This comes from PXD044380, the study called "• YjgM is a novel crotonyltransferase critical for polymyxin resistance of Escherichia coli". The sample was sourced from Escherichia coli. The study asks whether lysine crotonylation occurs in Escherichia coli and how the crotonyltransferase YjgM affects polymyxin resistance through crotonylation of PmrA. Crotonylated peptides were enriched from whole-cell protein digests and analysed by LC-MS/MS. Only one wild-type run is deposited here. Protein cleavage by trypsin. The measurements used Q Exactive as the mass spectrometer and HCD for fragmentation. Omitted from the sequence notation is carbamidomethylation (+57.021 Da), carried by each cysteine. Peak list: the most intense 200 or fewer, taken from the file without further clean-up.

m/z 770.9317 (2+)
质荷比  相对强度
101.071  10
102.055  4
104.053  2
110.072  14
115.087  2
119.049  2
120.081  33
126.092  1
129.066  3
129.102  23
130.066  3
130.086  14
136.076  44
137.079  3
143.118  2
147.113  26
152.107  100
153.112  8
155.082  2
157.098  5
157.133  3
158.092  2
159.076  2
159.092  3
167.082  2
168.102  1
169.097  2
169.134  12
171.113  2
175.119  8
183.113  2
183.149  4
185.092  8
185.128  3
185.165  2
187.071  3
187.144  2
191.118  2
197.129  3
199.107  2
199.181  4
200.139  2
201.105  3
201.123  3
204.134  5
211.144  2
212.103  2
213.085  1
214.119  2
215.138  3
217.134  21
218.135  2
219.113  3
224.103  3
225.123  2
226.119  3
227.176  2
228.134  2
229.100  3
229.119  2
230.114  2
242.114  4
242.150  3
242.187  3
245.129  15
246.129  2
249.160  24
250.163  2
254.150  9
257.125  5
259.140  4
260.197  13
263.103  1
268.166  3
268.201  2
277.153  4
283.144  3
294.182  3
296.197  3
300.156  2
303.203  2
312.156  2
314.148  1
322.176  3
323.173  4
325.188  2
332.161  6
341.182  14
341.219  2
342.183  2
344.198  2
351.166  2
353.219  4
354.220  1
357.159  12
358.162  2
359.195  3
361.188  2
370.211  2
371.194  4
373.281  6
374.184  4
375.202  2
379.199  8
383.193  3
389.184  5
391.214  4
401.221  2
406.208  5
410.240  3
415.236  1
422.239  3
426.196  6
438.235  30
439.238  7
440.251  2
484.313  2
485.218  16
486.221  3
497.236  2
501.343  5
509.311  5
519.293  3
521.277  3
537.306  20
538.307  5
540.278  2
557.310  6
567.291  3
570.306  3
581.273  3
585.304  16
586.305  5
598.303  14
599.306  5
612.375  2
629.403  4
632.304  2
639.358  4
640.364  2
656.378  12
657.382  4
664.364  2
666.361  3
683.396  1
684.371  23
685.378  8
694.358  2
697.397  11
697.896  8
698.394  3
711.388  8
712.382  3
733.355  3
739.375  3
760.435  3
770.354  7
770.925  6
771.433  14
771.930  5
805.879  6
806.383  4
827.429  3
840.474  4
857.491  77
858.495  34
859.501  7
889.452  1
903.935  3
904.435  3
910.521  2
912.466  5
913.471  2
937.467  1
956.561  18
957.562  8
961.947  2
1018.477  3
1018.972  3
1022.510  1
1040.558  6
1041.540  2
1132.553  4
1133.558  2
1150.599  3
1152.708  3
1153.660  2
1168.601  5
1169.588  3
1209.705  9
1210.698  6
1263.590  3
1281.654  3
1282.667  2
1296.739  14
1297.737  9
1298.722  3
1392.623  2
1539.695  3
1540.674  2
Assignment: FPSGK(+68.03)VPMQQLLK
Est. probability: 0.99
PTMs: crotonylation on K5; Molecular formula: C72H117N17O18S; Precursor mass error: +0.3 ppm; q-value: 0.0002; Source protein: Ribonucleoside-diphosphate reductase 1 subunit alpha (nrdA, P00452); Species: Escherichia coli
Explained peaks: 857.491 y7 | 858.495 y7 isotope | 120.081 Imm-F | 438.235 int PSGK(+68.03) | 147.113 y1 | 684.371 b6 | 129.102 y1-H2O | 217.134 a2 | 537.306 int PSGK(+68.03)V | 956.561 y8 | 585.304 b5 | 485.218 int PMQQ | 245.129 b2 | 130.086 y1-NH3 | 341.182 int SGK(+68.03) | 1296.739 y11 | 598.303 int PMQQL | 260.197 y2 | 357.159 int PMQ | 656.378 a6 | 697.397 y12++ | 101.071 Imm-Q | 1297.737 y11 isotope | 1209.705 y10 | 957.562 y8 isotope | 697.896 y12++ isotope | 685.378 b6 isotope | 711.388 int PMQQLL | 859.501 y7 2nd isotope | 439.238 int PSGK(+68.03) isotope | 1210.698 y10 isotope | 373.281 y3 | 332.161 b3 | 557.310 a5 | 501.343 y4 | 912.466 b8 | 586.305 b5 isotope | 538.307 int PSGK(+68.03)V isotope | 599.306 int PMQQL isotope | 389.184 b4 | 657.382 a6 isotope | 242.114 int PSG | 323.173 int SGK(+68.03)-H2O | 629.403 y5 | 391.214 b7++ | 353.219 int GK(+68.03)V | 486.221 int PMQQ isotope | 760.435 y6 | 698.394 y12++ 2nd isotope | 666.361 b6-H2O | 242.187 y2-H2O | 567.291 b5-H2O | 224.103 int PSG-H2O | 104.053 Imm-M | 358.162 int PMQ isotope | 246.129 b2 isotope | 440.251 int SGK(+68.03)V | 913.471 b8 isotope | 361.188 a4 | 612.375 y5-NH3 | 484.313 y4-NH3 | 342.183 int SGK(+68.03) isotope | 370.211 int QQL | 218.135 a2 isotope | 1022.510 b9-H2O | 354.220 int GK(+68.03)V isotope | 314.148 b3-H2O